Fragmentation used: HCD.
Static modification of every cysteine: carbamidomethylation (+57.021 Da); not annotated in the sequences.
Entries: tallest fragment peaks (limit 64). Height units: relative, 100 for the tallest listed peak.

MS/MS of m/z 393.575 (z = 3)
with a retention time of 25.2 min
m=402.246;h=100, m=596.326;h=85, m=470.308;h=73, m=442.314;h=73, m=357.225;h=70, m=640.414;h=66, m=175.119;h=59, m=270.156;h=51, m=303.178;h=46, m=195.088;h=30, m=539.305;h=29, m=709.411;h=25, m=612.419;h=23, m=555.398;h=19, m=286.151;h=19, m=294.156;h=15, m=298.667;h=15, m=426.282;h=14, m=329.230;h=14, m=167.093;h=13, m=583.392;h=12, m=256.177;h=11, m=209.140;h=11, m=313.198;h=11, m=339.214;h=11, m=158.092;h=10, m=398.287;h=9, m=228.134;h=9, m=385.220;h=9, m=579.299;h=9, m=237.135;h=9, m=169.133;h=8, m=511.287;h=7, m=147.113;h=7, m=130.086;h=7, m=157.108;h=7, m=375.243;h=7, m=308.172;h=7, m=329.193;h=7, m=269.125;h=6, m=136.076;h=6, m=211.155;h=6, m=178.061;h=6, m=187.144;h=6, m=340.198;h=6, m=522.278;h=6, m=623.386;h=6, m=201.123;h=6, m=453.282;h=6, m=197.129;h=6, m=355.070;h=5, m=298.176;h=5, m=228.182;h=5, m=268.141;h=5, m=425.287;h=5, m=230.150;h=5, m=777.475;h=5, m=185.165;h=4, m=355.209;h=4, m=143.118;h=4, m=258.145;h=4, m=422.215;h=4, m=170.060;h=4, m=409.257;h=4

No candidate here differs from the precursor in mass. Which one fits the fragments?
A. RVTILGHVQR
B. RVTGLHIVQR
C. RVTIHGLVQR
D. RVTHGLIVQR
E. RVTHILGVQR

Result: A, RVTILGHVQR. Matched fragment ions of the b and y series: 15 for A, 6 for B, 9 for C, 6 for D and 6 for E.

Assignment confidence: confident, 99%
Fragment ions: 175.119 -> y1; 303.178 -> y2; 402.246 -> y3; 539.305 -> y4; 270.156 -> y4²⁺; 596.326 -> y5; 298.667 -> y5²⁺; 709.411 -> y6; 355.209 -> y6²⁺; 256.177 -> b2; 357.225 -> b3; 470.308 -> b4; 583.392 -> b5; 640.414 -> b6; 777.475 -> b7; 157.108 -> y1-H2O; 158.092 -> y1-NH3; 286.151 -> y2-NH3; 385.220 -> y3-NH3; 522.278 -> y4-NH3; 579.299 -> y5-NH3; 339.214 -> b3-H2O; 340.198 -> b3-NH3; 453.282 -> b4-NH3; 623.386 -> b6-NH3; 228.182 -> a2; 329.230 -> a3; 442.314 -> a4; 555.398 -> a5; 612.419 -> a6; 167.093 -> internal-GH-CO; 195.088 -> internal-GH; 201.123 -> internal-VT; 209.140 -> internal-HV-CO; 228.134 -> internal-VQ; 237.135 -> internal-HV; 294.156 -> internal-GHV; 308.172 -> internal-LGH; 422.215 -> internal-GHVQ